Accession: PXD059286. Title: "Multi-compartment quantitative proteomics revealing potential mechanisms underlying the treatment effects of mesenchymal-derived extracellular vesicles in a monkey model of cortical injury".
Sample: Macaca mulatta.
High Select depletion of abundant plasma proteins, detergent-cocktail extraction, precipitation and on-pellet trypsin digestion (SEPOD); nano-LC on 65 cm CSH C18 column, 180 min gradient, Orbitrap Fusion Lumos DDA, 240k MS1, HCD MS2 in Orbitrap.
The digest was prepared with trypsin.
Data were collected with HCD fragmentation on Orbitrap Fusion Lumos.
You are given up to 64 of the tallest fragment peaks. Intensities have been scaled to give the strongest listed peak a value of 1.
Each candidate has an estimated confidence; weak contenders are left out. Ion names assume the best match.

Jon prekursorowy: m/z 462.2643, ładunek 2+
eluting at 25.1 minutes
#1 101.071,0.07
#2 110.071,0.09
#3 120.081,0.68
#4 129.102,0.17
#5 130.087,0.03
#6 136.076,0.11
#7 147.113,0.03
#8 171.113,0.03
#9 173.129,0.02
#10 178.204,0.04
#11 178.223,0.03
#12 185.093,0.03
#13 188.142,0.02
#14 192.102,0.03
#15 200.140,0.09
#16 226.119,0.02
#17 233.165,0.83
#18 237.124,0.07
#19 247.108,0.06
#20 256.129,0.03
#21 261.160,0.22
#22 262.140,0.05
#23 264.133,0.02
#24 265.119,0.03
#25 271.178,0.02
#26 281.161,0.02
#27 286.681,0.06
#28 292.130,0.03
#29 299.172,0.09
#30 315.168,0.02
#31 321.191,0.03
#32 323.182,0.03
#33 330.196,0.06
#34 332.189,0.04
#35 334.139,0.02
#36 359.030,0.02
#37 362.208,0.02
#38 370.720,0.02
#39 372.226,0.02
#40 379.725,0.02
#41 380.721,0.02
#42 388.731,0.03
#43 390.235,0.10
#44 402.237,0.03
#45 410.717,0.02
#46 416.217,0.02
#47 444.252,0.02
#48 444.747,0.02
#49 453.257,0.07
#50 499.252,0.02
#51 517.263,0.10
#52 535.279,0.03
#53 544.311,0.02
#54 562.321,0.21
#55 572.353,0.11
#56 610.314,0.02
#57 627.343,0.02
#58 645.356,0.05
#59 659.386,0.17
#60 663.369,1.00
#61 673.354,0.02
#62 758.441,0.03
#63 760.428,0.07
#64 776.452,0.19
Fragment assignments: y1 +K 147.113; y2 +D 262.140; y3 +K 390.235; y5 +TA 562.321; y6 +T 663.369; y6^2 332.189; y7 +L 776.452; y7^2 388.731; b2 +FL 261.160; b3 +T 362.208; y1-H2O 129.102; y1-NH3 130.087; y3-H2O 372.226; y5-H2O 544.311; y7-H2O 758.441; y7-H2O^2 379.725; b6-NH3 645.356; b6-NH3^2 323.182; a2 233.165; parent-H2O^2 453.257; int. AK 200.140; int. AKD 315.168; int. TTAK 402.237; int. TAKD 416.217; imm F 120.081
Likeliest peptide: FLTTAKDK
Conf.: 99%
Share of listed intensity explained: 70%
Bonds covered: 6 of 7